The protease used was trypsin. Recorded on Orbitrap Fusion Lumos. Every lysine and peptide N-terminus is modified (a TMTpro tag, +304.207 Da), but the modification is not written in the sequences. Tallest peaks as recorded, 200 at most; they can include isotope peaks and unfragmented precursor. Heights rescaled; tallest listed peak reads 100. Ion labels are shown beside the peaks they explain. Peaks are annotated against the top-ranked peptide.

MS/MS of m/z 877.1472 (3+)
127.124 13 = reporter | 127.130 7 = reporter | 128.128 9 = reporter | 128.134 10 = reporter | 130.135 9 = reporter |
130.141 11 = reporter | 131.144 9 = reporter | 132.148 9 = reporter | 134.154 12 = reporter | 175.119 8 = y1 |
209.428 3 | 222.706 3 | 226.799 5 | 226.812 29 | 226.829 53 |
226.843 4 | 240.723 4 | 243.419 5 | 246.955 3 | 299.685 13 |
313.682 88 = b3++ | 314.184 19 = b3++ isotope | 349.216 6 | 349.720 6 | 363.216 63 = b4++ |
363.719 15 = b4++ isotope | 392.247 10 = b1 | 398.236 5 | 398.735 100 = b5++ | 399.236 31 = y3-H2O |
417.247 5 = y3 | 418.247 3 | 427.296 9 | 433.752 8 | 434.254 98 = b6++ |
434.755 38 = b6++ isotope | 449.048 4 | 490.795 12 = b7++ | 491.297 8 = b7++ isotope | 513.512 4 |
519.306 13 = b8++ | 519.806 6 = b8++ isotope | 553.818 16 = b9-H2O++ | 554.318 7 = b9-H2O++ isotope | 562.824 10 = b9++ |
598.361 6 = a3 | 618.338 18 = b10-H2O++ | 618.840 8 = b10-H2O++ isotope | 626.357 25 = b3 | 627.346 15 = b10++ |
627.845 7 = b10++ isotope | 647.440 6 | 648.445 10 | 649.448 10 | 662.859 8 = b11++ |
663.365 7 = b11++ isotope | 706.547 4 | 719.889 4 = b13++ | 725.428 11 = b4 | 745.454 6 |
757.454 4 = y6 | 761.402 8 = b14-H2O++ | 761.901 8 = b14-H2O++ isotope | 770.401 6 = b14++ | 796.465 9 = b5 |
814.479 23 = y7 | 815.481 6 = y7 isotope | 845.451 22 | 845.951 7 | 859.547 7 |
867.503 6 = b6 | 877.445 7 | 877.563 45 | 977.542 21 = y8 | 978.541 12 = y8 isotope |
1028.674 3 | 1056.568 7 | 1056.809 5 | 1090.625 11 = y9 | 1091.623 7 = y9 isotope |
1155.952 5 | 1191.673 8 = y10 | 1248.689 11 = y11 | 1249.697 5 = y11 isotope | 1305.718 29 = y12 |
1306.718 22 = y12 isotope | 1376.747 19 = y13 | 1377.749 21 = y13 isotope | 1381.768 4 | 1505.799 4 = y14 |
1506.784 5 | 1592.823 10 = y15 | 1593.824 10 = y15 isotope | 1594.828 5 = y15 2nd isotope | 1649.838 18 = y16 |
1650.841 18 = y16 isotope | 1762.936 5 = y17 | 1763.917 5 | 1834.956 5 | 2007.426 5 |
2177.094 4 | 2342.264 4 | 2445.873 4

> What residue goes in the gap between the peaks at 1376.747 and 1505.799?
The residue matching the gap of 129.052 is glutamate (E), residue mass 129.043.

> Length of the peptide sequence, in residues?
Length: 23 residues.

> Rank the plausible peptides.
SPHVAALGSEAGGTLYGLQVLER
P(correct): 99%